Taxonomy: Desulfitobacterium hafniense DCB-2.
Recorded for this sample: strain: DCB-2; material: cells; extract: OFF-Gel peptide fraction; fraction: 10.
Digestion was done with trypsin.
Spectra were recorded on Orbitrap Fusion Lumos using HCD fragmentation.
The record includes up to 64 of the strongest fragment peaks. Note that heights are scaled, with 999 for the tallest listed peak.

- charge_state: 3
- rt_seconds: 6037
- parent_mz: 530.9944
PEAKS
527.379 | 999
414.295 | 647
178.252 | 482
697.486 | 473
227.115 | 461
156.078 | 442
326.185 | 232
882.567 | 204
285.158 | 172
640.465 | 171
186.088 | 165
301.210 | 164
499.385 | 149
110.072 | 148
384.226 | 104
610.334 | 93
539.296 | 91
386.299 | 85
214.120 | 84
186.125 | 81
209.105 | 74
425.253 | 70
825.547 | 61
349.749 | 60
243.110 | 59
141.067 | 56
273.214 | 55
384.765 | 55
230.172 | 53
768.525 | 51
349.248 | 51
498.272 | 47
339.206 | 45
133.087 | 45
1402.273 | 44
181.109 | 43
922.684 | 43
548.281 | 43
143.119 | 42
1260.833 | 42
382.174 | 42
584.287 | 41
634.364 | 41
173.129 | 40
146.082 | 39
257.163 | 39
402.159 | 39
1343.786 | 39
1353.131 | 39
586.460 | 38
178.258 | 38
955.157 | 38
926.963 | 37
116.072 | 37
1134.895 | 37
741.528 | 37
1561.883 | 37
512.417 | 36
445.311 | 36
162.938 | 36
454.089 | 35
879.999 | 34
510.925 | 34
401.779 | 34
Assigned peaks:
110.072,immonium H
156.078,y(1)+
186.088,internal AN
186.125,internal NV-CO
209.105,y(2)-H2O+
214.120,internal NV
227.115,y(2)+
230.172,cleaved tag
243.110,internal GAGG
273.214,a(1)+
285.158,internal VAN
301.210,b(1)+
326.185,y(3)+
384.226,internal VANV
386.299,a(2)+
414.295,b(2)+
425.253,y(4)+
499.385,a(3)+
527.379,b(3)+
539.296,y(5)+
610.334,y(6)+
640.465,b(4)+
697.486,b(5)+
768.525,b(6)+
825.547,b(7)+
882.567,b(8)+
Rank 1: [TMT6plex]-ALIIGAGGVANVVAH 99%
Chemical formula: C69[13C]4H124N19[15N]O19
Monoisotopic mass: 1589.9456 Da
Mass error: +9.9 ppm
Organism: Desulfitobacterium hafniense
Neutral mass: 1589.961 Da
Cleavage: one end was not made by the enzyme